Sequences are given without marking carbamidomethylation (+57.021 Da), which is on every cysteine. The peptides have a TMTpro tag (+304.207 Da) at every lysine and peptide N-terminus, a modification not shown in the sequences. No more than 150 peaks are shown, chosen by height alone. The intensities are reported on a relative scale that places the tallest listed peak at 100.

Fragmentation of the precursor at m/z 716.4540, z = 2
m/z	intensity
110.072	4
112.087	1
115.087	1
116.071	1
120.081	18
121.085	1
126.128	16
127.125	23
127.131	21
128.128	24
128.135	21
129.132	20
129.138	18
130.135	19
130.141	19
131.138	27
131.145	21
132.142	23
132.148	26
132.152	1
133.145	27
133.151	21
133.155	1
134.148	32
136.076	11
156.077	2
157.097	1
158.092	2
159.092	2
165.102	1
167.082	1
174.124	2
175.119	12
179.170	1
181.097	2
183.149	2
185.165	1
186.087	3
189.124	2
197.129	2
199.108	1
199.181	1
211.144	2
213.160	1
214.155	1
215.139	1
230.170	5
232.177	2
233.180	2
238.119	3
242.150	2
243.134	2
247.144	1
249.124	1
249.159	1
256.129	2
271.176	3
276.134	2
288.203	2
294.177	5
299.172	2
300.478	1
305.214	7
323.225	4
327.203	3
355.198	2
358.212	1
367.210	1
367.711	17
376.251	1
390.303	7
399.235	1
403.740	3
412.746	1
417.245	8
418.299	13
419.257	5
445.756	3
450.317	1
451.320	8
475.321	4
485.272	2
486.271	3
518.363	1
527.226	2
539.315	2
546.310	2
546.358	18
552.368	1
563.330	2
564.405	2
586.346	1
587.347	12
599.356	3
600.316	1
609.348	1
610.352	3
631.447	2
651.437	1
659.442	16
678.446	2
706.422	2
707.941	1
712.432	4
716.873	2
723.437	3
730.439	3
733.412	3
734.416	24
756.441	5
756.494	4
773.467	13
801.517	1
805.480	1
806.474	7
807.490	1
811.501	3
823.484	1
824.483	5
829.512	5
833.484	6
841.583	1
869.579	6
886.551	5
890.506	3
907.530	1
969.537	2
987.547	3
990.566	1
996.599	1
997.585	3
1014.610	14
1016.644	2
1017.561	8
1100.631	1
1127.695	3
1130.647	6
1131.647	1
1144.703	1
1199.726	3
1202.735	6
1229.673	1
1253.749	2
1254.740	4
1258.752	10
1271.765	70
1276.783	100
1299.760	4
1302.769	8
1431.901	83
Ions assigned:
mz,ion
175.12,y1 +R
288.20,y2 +L
563.33,y4 +FQ
773.47,y6 +PI
886.55,y7 +L
1014.61,y8 +Q
418.30,b1 +I
546.36,b2 +Q
659.44,b3 +L
756.49,b4 +P
869.58,b5 +I
1016.64,b6 +F
1144.70,b7 +Q
158.09,y1-NH3
271.18,y2-NH3
399.24,y3-NH3
756.44,y6-NH3
997.59,y8-NH3
390.30,a1
518.36,a2
631.45,a3
841.58,a5
707.94,prec-NH3++
1431.90,prec
358.21,int. PIF
486.27,int. PIFQ
599.36,int. PIFQL
112.09,imm(R-NH3)
120.08,imm(F)
305.21,intact tag
126.13,reporter ion
127.13,reporter ion
127.13,reporter ion
128.13,reporter ion
128.14,reporter ion
129.13,reporter ion
129.14,reporter ion
130.14,reporter ion
130.14,reporter ion
131.14,reporter ion
131.15,reporter ion
132.14,reporter ion
132.15,reporter ion
132.15,reporter ion
133.15,reporter ion
133.15,reporter ion
133.16,reporter ion
134.15,reporter ion
121.09,imm(F) iso1
Rank 1: IQLPIFQLR, 99%
Modified residues: only the fixed ones; Molecular formula: C62[13C]7H115N15[15N]2O15; Calculated mass: 1430.8934 Da; Bond coverage: 8 of 8; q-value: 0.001; Protein match: Inhibitor of nuclear factor kappa-B kinase subunit alpha (CHUK, A0A9F2Q4E8); Taxon: Python bivittatus; Neutral mass: 1430.893 Da; Order not shown by the fragments: none

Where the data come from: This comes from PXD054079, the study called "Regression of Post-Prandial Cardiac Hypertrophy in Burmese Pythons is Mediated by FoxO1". Taxonomy: Python bivittatus. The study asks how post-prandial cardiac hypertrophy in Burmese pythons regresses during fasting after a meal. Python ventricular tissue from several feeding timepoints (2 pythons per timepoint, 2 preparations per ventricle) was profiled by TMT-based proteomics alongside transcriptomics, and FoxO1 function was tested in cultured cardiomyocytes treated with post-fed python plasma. Digested with trypsin. Note that the instrument was Q Exactive HF-X. Peaks come from MaxQuant's processed lists, in which most multiply charged fragments are given as 1+.